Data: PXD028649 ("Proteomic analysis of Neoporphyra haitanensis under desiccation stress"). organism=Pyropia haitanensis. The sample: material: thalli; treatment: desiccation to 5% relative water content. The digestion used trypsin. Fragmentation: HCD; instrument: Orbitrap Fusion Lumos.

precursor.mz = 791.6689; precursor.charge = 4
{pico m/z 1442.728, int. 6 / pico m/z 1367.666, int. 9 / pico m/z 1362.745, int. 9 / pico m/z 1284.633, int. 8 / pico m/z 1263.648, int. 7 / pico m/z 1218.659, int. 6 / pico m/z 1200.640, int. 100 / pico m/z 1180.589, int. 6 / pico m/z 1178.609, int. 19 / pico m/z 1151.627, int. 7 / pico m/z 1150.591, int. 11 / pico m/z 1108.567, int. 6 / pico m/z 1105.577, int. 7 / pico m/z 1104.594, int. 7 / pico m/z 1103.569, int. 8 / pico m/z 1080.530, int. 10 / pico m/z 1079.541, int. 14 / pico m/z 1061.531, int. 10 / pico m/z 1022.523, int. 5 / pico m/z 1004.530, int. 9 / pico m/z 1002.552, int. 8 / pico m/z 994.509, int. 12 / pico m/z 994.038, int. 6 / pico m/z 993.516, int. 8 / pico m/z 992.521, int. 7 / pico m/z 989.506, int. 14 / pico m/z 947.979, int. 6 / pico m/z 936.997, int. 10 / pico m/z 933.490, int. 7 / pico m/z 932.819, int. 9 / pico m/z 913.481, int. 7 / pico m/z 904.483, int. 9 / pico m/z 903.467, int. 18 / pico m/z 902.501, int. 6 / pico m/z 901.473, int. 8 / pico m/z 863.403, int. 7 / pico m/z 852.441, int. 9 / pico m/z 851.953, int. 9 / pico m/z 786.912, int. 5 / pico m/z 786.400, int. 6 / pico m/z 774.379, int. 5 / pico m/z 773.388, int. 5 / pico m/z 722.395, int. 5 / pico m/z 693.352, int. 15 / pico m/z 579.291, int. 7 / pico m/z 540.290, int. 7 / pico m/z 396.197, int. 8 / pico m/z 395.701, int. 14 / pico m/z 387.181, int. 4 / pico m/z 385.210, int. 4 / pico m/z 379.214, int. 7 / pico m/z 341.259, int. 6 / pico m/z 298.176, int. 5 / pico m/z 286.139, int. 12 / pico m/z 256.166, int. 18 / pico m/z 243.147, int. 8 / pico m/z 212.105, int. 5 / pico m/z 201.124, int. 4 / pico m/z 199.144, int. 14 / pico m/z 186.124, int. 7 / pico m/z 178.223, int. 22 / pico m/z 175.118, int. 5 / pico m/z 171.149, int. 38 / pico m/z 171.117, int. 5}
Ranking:
- VVGIDLGTTNSVIAVMEGGKPTVIPNAEGFR with a sodium ion in place of a proton (+21.982 Da); the site is not settled, probability 90%
What each peak is:
171.149  a2
175.118  y1
186.124  internal-GK
199.144  b2
201.124  internal-TV
212.105  internal-PN
243.147  internal-GGK
256.166  b3
298.176  internal-PTV
379.214  y3
387.181  y7-NH3++
395.701  y7++
579.291  y5
786.400  y15++
851.953  y16++
901.473  y17++
903.467  y8
936.997  y18++
992.521  b10
993.516  y19++
1002.552  y9
1022.523  b21-NH3++
1061.531  b11-H2O
1079.541  b11
1103.569  y10
1178.609  b12
1200.640  y11
1362.745  b14